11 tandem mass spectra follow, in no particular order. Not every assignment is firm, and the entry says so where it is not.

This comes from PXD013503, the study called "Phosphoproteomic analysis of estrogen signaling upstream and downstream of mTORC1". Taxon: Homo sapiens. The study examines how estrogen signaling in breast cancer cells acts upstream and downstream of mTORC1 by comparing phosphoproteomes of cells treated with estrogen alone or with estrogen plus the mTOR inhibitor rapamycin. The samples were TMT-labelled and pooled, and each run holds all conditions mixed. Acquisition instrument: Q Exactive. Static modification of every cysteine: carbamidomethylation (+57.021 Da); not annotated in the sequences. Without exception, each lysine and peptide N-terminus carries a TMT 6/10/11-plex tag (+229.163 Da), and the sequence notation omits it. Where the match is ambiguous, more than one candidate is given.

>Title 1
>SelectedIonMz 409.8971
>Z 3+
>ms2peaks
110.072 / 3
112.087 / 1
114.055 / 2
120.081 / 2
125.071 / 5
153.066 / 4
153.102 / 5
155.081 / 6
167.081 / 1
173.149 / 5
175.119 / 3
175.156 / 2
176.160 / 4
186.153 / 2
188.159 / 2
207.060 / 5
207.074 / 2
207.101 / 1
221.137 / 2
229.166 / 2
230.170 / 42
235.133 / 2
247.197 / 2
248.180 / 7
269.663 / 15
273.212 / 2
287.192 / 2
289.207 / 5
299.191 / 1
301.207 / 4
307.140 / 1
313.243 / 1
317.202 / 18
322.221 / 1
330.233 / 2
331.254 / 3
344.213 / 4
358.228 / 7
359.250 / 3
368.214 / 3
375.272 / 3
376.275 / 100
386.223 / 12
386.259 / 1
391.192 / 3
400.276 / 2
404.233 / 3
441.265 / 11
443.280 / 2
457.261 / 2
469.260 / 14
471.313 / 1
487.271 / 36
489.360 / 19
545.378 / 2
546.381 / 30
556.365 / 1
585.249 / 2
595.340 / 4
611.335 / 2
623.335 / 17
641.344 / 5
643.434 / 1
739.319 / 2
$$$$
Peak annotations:
mz,ion
376.275,y1 +K
489.360,y2 +L
546.381,y3 +G
643.434,y4 +P
322.221,y4++
317.202,b1 +S
404.233,b2 +S
585.249,b3 +T[Phospho]
739.319,b5 +PG
359.250,y1-NH3
386.223,b2-H2O
487.271,b3-H3PO4
641.344,b5-H3PO4
289.207,a1
155.081,internal PG
230.170,intact tag
Call: SST[Phospho]PGLK
Probability correct: 85%
Other candidates: SS[Phospho]TPGLK (10%)
Monoisotopic mass: 1226.6677 Da
From protein: Transducin-like enhancer protein 3 (TLE3, Q04726)

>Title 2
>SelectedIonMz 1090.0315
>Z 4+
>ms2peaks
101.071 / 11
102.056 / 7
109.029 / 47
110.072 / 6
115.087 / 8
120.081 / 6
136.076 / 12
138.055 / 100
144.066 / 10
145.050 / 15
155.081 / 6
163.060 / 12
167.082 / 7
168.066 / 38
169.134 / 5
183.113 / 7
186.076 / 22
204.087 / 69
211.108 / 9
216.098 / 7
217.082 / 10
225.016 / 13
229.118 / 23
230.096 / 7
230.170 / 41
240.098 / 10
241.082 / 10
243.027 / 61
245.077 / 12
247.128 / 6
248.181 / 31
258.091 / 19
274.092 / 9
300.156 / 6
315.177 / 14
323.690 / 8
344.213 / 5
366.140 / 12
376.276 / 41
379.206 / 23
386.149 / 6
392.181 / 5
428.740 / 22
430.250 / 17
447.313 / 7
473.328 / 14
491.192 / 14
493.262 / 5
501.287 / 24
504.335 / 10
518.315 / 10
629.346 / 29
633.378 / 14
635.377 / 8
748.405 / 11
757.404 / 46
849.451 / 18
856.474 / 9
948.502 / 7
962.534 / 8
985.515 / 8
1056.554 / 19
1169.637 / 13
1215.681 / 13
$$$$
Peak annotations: none made
Call: unidentified

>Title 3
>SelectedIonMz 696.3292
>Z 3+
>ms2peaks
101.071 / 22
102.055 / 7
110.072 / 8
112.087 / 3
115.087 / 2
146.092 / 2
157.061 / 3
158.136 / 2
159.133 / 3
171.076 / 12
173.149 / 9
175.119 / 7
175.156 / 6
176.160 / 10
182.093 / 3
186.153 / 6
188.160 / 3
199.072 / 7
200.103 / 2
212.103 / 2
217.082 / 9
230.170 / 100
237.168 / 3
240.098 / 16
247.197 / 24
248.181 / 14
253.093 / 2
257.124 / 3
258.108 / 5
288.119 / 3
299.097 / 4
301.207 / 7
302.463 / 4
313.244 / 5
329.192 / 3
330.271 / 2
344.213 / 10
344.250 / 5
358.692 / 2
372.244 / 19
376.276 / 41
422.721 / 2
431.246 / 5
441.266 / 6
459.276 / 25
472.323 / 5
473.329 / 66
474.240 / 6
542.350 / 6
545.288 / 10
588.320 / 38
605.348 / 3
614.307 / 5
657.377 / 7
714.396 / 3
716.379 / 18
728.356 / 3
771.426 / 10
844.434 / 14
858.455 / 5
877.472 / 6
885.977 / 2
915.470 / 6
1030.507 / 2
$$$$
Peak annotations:
mz,ion
376.276,y1 +K
473.329,y2 +P
237.168,y2++
301.207,b1 +A
372.244,b2 +A
459.276,b3 +S
588.320,b4 +E
716.379,b5 +Q
844.434,b6 +Q
915.470,b7 +A
1030.507,b8 +D
542.350,y3-H3PO4
657.377,y4-H3PO4
329.192,y4-H3PO4++
714.396,y5-H3PO4
771.426,y6-H3PO4
858.455,y7-H3PO4
441.266,b3-H2O
344.250,a2
199.072,internal SE-H2O
200.103,internal QA
217.082,internal SE
240.098,internal EQ-H2O
257.124,internal QQ
258.108,internal EQ
288.119,internal ASE
101.071,imm(Q)
102.055,imm(E)
230.170,intact tag
Call: AASEQQADTSGGDS[Phospho]PK
Probability correct: 99%
Monoisotopic mass: 2085.9622 Da
From protein: Forkhead box protein K1 (FOXK1, P85037)

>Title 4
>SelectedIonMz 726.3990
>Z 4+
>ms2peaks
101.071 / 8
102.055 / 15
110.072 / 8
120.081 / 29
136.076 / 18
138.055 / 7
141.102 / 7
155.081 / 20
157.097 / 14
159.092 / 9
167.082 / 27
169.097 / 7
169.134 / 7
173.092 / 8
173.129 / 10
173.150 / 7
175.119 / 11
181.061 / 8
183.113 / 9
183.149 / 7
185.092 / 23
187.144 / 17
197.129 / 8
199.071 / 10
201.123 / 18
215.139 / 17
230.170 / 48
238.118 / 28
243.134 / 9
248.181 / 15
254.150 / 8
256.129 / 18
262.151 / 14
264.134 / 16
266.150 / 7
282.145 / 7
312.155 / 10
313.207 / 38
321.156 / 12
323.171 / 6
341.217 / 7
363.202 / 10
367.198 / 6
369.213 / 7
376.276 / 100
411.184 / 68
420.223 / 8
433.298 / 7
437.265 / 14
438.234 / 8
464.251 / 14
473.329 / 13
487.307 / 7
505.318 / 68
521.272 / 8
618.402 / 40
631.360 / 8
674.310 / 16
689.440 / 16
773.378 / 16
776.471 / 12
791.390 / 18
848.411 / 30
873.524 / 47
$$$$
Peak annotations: none made
Call: unassigned

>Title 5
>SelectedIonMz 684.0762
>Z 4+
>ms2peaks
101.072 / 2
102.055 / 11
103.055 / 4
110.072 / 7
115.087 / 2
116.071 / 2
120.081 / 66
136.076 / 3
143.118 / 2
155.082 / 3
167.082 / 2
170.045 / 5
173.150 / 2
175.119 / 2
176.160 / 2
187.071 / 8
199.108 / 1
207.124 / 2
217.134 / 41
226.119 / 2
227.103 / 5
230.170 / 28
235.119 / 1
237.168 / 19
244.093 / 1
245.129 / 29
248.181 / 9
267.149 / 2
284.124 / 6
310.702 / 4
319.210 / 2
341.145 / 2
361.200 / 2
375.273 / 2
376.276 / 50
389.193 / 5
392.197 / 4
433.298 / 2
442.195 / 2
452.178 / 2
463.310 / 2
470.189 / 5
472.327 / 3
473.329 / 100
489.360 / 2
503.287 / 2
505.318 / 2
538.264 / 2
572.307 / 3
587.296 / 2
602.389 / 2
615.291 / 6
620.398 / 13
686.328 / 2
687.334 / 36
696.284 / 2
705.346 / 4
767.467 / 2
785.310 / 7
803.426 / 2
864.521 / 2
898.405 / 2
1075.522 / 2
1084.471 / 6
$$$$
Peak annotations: none made
Call: unidentified

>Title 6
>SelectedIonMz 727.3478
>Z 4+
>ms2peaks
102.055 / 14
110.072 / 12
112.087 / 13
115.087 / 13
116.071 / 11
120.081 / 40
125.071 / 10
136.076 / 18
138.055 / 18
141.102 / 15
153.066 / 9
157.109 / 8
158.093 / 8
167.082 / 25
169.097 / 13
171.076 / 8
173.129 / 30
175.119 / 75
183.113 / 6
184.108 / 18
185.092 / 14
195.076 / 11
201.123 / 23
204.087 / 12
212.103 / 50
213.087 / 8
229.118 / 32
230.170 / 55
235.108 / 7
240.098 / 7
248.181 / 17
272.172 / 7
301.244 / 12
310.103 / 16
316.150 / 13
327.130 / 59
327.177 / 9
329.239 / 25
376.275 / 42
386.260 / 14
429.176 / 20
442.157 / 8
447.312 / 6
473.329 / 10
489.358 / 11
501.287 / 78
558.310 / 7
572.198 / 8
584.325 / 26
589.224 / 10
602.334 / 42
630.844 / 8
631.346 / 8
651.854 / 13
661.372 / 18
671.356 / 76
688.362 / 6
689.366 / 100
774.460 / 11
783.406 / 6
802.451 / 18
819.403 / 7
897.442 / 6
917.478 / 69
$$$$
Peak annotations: none made
Call: no reliable match

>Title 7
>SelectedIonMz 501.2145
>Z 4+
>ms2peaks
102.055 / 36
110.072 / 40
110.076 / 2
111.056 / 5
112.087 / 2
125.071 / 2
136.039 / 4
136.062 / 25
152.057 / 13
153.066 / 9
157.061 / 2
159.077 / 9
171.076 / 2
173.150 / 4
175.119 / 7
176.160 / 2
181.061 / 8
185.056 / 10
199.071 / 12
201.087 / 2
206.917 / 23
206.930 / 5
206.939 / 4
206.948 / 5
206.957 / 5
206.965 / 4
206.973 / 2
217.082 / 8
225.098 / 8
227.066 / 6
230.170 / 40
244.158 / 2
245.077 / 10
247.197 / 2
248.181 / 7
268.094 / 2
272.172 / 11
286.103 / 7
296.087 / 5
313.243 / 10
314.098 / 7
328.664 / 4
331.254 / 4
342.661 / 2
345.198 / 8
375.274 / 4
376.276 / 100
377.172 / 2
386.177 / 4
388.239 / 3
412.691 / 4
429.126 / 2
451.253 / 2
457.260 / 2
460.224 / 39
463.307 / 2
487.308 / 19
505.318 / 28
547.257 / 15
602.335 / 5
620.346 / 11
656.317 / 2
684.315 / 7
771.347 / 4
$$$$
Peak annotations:
mz,ion
376.276,y1 +K
505.318,y2 +E
620.346,y3 +D
345.198,b1 +D
460.224,b2 +D
547.257,b3 +S
684.315,b4 +H
342.661,b4++
487.308,y2-H2O
244.158,y2-H2O++
602.335,y3-H2O
377.172,b5-H3PO4++
412.691,b6-H3PO4++
656.317,a4
199.071,internal SE-H2O
201.087,internal AE
217.082,internal SE
225.098,internal SH
227.066,internal ED-H2O
245.077,internal ED
102.055,imm(E)
110.072,imm(H)
230.170,intact tag
Call: DDSHS[Phospho]AEDSEDEK
Probability correct: 55%
Other candidates: DDSHSAEDS[Phospho]EDEK (45%)
From protein: Nuclear ubiquitous casein and cyclin-dependent kinase substrate 1 (NUCKS1, Q9H1E3)

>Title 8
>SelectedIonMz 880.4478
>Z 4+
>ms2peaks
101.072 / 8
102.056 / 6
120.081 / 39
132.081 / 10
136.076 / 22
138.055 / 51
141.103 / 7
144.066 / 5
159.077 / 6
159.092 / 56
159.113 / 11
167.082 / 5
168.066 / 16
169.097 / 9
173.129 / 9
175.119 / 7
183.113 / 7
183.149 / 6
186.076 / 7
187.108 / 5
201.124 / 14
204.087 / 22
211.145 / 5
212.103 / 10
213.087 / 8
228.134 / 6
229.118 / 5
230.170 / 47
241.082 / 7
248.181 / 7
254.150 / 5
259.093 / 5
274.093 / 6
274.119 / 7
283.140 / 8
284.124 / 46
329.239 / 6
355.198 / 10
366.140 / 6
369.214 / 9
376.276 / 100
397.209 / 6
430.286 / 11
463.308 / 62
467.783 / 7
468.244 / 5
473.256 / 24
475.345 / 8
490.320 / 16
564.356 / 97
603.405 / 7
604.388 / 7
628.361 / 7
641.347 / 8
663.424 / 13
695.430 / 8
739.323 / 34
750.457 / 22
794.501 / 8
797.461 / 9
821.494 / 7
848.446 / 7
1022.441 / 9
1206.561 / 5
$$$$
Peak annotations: none made
Call: no confident match

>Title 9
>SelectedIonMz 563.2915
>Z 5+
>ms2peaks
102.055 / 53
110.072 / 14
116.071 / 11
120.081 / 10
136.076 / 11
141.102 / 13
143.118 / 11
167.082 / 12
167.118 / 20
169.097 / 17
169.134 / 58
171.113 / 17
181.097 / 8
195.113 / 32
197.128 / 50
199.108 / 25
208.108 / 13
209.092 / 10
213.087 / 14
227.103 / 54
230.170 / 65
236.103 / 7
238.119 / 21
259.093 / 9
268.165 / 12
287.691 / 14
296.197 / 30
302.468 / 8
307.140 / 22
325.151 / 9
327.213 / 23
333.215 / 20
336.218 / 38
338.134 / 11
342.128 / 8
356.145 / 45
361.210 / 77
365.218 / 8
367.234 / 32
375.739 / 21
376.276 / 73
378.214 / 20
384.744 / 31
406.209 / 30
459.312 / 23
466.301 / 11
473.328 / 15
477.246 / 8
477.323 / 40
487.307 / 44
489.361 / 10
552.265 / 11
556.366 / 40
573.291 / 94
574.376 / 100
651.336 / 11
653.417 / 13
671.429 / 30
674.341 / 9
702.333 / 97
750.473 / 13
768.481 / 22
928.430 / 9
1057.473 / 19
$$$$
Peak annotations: none made
Call: unknown

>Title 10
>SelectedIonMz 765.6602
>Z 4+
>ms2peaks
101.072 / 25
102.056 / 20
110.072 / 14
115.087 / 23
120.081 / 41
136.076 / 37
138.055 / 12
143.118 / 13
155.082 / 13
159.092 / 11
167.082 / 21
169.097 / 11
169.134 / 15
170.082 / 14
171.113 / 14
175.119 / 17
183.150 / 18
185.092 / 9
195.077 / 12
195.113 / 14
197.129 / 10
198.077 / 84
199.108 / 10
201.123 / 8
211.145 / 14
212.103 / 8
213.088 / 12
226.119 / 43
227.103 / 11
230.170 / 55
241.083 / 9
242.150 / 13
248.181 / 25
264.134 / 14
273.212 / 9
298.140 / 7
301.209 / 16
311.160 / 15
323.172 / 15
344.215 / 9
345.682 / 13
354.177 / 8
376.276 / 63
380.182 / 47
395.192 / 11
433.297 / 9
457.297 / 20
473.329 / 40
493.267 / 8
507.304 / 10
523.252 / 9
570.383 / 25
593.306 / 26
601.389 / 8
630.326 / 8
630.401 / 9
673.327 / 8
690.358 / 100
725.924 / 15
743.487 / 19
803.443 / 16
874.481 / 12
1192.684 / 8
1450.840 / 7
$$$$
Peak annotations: none made
Call: no reliable match

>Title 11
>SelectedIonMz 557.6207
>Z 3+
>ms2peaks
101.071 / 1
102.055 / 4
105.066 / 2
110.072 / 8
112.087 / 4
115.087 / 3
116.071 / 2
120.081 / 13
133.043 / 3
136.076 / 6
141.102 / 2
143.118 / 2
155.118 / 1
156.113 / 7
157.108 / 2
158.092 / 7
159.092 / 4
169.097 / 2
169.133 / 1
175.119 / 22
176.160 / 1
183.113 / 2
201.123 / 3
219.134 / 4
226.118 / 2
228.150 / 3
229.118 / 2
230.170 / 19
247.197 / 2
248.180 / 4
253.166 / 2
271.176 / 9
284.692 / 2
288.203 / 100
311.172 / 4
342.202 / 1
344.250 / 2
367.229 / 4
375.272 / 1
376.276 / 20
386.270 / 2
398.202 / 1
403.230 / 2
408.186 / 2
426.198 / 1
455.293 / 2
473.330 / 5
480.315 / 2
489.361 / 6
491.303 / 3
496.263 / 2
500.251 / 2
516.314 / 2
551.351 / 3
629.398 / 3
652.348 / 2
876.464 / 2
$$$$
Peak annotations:
mz,ion
175.119,y1 +R
288.203,y2 +L
403.230,y3 +D
516.314,y4 +L
629.398,y5 +L
876.464,y7 +SC
386.270,b1 +R
398.202,b4++ +S[Phospho]LE
157.108,y1-H2O
158.092,y1-NH3
271.176,y2-NH3
455.293,b2-H3PO4
228.150,b2-H3PO4++
284.692,b3-H3PO4++
201.123,internal LD-CO
229.118,internal LD
342.202,internal LLD
102.055,imm(E)
112.087,imm(R-NH3)
133.043,imm(C(cam))
230.170,intact tag
Call: RS[Phospho]LESCLLDLR
Probability correct: 99%
Monoisotopic mass: 1669.8425 Da
From protein: Protein FAM83H (FAM83H, Q6ZRV2)